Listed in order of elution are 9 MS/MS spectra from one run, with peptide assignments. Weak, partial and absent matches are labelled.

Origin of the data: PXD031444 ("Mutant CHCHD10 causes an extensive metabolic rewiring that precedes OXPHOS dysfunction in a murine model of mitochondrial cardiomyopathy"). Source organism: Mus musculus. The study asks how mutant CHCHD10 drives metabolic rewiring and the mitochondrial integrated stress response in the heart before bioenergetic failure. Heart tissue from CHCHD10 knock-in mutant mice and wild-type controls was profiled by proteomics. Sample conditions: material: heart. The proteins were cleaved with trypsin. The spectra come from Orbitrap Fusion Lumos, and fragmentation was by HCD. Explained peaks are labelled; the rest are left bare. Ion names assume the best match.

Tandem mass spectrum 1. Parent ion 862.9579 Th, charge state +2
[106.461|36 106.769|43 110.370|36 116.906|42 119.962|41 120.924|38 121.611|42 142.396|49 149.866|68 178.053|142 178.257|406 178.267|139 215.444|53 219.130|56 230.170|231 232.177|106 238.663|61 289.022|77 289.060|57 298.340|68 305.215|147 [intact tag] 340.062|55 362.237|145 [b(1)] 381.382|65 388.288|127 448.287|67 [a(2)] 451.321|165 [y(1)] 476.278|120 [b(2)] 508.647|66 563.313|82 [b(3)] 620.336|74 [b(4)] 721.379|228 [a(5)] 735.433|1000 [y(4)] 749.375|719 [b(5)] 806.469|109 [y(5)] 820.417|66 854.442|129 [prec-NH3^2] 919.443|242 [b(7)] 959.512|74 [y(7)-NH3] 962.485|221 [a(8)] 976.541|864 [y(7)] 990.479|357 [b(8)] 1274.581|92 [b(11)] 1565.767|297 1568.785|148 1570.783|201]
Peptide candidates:
1. [TMTpro]-GNSGEP[Oxidation]GAP[Oxidation]GNK[TMTpro] (more likely than not)
Neutral mass: 1723.901 Da

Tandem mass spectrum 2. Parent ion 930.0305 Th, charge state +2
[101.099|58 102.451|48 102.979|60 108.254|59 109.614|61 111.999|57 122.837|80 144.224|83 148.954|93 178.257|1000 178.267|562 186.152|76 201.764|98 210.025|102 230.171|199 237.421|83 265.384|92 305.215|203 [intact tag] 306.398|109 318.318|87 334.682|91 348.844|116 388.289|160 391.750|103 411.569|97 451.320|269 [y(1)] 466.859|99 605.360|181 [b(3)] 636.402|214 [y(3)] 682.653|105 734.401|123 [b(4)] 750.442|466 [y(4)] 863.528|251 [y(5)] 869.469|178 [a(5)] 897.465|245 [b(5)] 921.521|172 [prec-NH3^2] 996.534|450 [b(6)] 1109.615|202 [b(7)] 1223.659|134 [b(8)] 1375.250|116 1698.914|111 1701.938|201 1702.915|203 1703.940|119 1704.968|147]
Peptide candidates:
1. K[TMTpro]GDEYVINGQK[TMTpro] (highly likely)
Mods: a TMTpro tag on K1 and a TMTpro tag on K11
Mass error: +1.0 ppm
Bonds covered: 7 of 10
Neutral mass: 1858.046 Da
Stretches of unproven order: K1-D3, G9-Q10

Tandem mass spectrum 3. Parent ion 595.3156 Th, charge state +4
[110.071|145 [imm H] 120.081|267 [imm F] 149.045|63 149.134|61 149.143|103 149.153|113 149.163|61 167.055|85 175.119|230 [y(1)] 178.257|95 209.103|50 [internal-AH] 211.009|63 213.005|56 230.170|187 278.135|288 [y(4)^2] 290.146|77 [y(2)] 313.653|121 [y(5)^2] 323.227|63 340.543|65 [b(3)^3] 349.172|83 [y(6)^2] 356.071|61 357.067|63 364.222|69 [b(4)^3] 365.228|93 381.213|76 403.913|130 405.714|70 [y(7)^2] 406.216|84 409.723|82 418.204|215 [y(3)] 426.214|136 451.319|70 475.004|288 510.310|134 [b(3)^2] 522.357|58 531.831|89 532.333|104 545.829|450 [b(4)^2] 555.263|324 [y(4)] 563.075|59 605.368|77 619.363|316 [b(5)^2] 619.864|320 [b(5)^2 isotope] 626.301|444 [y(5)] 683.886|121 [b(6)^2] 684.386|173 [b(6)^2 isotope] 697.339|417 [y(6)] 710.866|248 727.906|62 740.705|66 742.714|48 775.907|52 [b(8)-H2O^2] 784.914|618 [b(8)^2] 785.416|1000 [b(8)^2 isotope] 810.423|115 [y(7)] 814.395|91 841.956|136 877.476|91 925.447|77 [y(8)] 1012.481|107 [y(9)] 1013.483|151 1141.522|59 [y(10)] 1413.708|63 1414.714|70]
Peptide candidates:
1. [TMTpro]-K[TMTpro]H[Oxidation]EAFESDLAAHQDR (more likely than not)
Neutral mass: 2377.233 Da

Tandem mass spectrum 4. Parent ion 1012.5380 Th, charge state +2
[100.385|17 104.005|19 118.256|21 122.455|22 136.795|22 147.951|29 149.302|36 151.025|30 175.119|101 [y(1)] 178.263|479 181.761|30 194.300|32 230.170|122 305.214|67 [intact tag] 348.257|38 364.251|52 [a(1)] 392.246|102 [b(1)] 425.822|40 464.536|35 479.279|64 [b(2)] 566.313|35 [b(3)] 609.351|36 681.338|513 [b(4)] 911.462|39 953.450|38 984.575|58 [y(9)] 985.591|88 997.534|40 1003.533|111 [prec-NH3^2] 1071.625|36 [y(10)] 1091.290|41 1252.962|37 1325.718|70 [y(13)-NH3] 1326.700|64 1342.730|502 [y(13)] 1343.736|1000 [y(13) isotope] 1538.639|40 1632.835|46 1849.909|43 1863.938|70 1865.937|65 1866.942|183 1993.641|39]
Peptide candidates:
1. [TMTpro]-SSSDPSSSPVLQTSLAR via the M+1 peak (highly likely)
Mods: a TMTpro tag on the N-terminus
Bonds covered: 7 of 16
Neutral mass: 2023.061 Da (M+1 peak)
Stretches of unproven order: P5-S7, P9-A16

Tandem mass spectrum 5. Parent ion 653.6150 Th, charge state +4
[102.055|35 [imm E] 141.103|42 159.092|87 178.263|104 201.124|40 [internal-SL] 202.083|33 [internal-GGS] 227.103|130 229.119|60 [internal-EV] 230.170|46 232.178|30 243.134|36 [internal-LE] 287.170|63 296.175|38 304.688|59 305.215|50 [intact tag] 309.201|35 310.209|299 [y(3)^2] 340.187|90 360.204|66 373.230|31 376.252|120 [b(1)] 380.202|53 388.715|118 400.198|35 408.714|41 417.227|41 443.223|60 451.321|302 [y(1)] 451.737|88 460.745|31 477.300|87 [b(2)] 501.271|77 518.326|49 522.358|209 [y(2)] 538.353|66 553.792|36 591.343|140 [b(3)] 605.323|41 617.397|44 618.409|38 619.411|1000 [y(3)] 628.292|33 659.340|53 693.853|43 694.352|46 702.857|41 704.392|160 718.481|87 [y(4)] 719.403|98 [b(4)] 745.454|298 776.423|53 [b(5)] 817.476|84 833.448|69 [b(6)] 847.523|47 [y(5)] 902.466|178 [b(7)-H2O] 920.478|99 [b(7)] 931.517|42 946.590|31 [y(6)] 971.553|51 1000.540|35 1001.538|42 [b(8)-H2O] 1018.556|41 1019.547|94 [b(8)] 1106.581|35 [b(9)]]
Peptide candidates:
1. [TMTpro]-ATNQGGSVSGTASLEVEVPAK[TMTpro] via the M+1 peak (almost certain)
Mods: a TMTpro tag on the N-terminus and a TMTpro tag on K21
Bonds covered: 15 of 20
Neutral mass: 2610.431 Da (M+1 peak)
Stretches of unproven order: G10-E15

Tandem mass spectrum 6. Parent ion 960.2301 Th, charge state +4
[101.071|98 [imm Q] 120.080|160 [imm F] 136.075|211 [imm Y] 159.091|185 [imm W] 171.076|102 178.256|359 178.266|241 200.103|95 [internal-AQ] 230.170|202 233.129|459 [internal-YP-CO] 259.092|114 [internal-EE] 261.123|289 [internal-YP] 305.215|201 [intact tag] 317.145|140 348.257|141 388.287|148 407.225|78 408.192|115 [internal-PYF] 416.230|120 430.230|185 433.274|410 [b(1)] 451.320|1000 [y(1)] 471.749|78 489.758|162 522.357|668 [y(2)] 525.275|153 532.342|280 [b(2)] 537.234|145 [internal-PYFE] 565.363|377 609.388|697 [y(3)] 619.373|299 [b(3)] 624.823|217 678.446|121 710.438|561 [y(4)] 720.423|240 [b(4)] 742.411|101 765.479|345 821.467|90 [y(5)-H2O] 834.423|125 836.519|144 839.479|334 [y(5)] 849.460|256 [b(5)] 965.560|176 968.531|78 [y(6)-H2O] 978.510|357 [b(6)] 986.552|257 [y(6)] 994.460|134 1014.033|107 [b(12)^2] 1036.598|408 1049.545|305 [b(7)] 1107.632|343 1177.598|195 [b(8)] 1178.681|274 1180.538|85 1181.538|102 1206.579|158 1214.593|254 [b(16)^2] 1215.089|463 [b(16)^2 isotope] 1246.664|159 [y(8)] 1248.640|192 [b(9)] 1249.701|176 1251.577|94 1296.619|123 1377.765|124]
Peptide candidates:
1. [TMTpro]-QVSTEEAQAWC[Carbamidomethyl]K[TMTpro]DNGDYPYFETSAK[TMTpro] via the M+1 peak (more likely than not)
2. [TMTpro]-QVSTEEAQAWC[Carbamidomethyl]K[TMTpro]DN[Deamidated]GDYPYFETSAK[TMTpro] (less likely)
A deamidated peptide is hard to tell from a heavier isotope of the unmodified one.
Neutral mass: 3836.891 Da (M+1 peak)

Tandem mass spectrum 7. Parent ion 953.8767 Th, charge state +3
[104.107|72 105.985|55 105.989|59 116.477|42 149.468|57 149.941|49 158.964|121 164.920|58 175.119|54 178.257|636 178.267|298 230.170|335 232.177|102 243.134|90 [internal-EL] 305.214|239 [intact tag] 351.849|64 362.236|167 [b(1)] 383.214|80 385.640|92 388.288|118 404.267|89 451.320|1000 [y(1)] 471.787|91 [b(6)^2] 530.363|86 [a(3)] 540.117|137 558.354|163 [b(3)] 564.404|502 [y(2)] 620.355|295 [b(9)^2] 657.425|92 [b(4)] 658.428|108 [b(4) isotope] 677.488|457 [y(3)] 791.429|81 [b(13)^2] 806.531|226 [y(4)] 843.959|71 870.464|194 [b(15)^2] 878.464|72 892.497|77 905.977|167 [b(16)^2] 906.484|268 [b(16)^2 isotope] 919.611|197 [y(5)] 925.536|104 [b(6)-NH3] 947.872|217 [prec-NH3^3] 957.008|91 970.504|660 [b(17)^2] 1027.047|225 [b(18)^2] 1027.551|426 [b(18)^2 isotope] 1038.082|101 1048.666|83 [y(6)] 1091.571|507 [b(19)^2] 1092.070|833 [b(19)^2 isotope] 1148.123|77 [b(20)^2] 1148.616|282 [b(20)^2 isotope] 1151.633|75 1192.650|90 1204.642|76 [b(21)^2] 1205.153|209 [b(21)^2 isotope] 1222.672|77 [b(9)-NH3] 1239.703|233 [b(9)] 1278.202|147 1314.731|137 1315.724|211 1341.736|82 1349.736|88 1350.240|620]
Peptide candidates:
1. [TMTpro]-GPVVERPAEPGTSSAAELELLK[TMTpro] via the M+1 peak (almost certain)
Mods: a TMTpro tag on the N-terminus and a TMTpro tag on K22
Bonds covered: 13 of 21
Neutral mass: 2858.608 Da (M+1 peak)
Stretches of unproven order: P2-V3, E5-R6, P7-E9, P10-S13, S14-A15

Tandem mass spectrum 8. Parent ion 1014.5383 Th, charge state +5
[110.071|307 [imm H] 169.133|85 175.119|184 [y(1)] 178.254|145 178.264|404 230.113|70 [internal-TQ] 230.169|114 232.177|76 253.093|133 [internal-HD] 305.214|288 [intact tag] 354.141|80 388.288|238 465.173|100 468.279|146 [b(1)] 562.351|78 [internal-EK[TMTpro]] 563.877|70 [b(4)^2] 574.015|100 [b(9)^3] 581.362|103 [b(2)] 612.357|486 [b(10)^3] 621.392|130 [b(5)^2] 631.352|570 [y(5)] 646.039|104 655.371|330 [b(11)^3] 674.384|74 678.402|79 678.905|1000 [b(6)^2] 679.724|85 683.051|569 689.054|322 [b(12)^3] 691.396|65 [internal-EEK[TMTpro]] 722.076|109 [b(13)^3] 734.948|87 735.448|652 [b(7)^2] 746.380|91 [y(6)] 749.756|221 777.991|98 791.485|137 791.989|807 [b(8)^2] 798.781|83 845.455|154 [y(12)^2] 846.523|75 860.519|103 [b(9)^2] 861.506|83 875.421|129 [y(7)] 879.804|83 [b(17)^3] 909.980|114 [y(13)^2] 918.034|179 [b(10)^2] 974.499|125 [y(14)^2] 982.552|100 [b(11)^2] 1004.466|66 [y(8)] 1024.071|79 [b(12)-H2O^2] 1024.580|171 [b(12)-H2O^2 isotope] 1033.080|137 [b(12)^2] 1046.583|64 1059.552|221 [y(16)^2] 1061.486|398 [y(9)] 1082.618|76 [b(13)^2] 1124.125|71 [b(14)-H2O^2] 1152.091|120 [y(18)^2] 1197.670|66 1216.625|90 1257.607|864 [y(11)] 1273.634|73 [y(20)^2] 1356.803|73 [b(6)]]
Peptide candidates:
1. [TMTpro]-YILK[TMTpro]DDILHDETVTQEDQGQGLEEK[TMTpro]PVGEEDSQQLR via the M+1 peak (highly likely)
Mods: a TMTpro tag on the N-terminus, a TMTpro tag on K4 and a TMTpro tag on K25
Bonds covered: 26 of 35
Neutral mass: 5067.655 Da (M+1 peak)
Stretches of unproven order: L3-K4, T14-E16, G19-Q20, G21-L22, P26-V27, S32-L35

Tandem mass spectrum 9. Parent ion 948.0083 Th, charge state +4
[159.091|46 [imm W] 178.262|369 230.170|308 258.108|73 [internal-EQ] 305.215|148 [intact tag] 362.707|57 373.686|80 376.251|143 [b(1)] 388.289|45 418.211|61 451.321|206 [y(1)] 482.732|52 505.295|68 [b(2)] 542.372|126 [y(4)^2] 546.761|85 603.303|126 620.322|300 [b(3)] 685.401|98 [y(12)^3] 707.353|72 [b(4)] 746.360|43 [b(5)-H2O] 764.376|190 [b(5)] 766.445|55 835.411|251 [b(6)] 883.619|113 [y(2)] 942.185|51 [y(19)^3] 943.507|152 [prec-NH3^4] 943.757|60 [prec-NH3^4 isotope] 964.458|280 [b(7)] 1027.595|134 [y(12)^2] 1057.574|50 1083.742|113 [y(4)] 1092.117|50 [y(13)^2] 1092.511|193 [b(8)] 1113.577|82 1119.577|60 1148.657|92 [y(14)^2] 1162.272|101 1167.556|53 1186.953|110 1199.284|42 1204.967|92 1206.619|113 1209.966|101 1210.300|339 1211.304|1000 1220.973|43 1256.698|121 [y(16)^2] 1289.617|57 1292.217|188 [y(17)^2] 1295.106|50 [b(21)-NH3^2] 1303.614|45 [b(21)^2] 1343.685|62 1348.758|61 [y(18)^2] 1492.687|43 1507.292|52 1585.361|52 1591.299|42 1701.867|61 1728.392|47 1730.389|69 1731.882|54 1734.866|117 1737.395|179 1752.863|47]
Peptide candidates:
1. [TMTpro]-AEDSGAEQLASEIEPSREESWVSIK[TMTpro]K[TMTpro] via the M+1 peak (almost certain)
Mods: a TMTpro tag on the N-terminus, a TMTpro tag on K25 and a TMTpro tag on K26
Bonds covered: 17 of 25
Neutral mass: 3788.004 Da (M+1 peak)
Stretches of unproven order: S11-E12, P15-W21, S23-I24